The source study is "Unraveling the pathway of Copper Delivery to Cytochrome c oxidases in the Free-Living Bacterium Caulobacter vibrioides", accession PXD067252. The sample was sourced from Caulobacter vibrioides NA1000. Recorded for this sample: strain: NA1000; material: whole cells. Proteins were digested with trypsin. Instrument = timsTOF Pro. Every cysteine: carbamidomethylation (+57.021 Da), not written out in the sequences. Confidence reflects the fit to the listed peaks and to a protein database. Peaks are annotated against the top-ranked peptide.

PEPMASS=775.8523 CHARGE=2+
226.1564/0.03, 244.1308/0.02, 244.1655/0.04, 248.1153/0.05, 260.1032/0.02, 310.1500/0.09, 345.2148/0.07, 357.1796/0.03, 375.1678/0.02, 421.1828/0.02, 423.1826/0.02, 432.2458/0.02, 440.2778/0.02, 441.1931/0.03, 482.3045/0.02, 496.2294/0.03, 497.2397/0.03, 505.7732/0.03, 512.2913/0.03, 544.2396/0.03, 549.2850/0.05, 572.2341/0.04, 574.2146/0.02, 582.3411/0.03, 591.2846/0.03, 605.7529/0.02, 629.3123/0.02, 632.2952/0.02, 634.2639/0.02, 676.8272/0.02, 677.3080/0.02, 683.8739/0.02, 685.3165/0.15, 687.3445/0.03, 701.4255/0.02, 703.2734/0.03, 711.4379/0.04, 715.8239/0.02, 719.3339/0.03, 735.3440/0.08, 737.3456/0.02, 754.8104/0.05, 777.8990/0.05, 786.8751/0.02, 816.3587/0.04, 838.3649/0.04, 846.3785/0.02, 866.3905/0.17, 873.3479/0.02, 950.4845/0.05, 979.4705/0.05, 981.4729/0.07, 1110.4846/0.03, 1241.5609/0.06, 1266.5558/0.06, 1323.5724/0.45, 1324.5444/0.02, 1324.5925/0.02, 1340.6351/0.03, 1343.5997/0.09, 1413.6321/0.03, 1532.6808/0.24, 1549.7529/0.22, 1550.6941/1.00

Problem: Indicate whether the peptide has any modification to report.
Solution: No, there is none to report.

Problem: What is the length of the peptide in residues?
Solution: Length: 13 residues.

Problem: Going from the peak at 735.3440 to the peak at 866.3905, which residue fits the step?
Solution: gap=131.0465; residue=methionine (M); residue mass=131.0405

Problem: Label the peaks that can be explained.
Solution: 1550.69 -> p | 866.39 -> y7 | 685.32 -> b6 | 310.15 -> b3 | 735.34 -> y6 | 1241.56 -> y10 | 979.47 -> y8 | 549.29 -> y4 | 816.36 -> b7 | 572.23 -> b5 | 441.19 -> b4 | 544.24 -> a5 | 1413.63 -> y12 | 423.18 -> b4-H2O | 1324.59 -> y11-H2O

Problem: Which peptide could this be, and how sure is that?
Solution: HATMMIMGEICTR
Confidence: 0.99
Other contenders: nothing close

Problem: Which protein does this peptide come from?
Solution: Lipoyl synthase (lipA, B8GW82), residues 80 to 92.

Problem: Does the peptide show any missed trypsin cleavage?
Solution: Zero.

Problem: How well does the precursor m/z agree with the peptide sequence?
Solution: Error +1.7 ppm vs. calculated m/z 775.8509.